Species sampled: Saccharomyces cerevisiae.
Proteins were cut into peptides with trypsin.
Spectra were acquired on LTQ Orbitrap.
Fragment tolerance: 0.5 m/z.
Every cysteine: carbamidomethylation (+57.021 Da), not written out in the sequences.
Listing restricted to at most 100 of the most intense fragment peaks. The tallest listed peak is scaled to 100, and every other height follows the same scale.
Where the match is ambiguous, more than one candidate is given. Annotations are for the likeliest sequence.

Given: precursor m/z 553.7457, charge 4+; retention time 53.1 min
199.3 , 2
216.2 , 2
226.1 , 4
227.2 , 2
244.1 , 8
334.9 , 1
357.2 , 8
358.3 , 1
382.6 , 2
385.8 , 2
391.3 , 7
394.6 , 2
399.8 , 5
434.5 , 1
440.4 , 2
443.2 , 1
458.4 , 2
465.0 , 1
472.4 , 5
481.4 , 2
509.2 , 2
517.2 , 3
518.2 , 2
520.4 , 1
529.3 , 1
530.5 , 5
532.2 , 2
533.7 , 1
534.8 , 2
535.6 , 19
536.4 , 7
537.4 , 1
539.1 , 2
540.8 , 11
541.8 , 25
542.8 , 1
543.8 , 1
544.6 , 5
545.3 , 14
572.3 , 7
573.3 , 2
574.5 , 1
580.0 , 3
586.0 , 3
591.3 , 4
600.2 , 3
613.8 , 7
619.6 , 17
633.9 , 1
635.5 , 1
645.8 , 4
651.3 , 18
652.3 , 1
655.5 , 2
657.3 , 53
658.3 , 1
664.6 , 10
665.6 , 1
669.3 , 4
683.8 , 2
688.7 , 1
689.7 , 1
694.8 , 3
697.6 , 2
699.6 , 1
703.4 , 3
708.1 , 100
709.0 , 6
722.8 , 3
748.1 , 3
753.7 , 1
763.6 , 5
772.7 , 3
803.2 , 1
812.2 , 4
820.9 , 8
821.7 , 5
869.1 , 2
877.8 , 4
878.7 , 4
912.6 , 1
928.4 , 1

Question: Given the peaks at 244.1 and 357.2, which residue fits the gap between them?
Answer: Delta = 113.1; match: leucine or isoleucine (L/I) (residue mass 113.1).

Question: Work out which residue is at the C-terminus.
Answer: It is lysine (K).

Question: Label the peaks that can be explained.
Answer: b2-H2O = 226.1, b2 = 244.1, b3 = 357.2, b3 13C = 358.3, y8^2 = 535.6, y13-H2O^3 = 541.8, y4-NH3 = 545.3, y15^3 = 619.6, y16^3 = 657.3, y10^2 = 664.6, b6 = 669.3, y11^2 = 708.1, y13^2 = 820.9

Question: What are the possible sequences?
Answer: NEITNPESEEPCHLHYDK
Assignment confidence: very strong, 99%

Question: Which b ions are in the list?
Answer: b2, b3 and b6.

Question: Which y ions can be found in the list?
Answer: y8, y10, y11, y13, y15 and y16.

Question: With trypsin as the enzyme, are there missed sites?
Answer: None were missed.